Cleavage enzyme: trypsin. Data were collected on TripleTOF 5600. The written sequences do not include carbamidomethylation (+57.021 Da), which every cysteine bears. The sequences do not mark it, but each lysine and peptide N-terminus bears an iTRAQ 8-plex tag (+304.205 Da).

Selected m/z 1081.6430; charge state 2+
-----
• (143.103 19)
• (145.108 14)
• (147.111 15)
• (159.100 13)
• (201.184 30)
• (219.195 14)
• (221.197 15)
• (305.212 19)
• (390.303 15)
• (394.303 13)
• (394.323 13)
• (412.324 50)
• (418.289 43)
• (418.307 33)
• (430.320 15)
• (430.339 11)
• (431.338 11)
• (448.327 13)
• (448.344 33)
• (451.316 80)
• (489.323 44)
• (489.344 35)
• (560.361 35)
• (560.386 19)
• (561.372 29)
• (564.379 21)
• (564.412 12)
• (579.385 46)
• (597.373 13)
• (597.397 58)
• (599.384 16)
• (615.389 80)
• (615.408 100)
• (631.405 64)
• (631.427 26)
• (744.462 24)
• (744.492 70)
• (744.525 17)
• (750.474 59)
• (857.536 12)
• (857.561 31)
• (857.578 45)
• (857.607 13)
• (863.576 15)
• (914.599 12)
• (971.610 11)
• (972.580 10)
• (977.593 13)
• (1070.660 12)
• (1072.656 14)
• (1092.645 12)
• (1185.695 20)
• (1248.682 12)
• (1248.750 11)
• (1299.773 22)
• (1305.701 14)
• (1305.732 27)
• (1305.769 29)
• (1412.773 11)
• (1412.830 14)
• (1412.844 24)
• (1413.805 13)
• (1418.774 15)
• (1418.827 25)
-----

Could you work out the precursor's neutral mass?
2161.271 Da, obtained as 2 × (m/z − 1.00728).

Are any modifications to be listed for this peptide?
None.

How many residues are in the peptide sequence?
Number of residues: 15.

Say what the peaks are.
451.32  y1
564.41  y2
750.47  y3
863.58  y4
977.59  y5
1092.65  y6
1248.75  y8
1305.73  y9
1418.83  y10
418.29  b1
560.36  b3
631.41  b4
744.49  b5
857.58  b6
914.60  b7
971.61  b8
1185.70  b10
1299.77  b11
1412.84  b12
390.30  a1
1072.66  precursor-H2O++
305.21  cleaved tag

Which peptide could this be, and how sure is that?
LAAAILGGVDNIWIK [99%]

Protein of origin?
Mediator of RNA polymerase II transcription subunit 36a (Ahy_A03g016818, A0A445E4F1), residues 130 to 144 (not unique: other genes encoding it, 4).

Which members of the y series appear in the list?
y1, y2, y3, y4, y5, y6, y8, y9 and y10.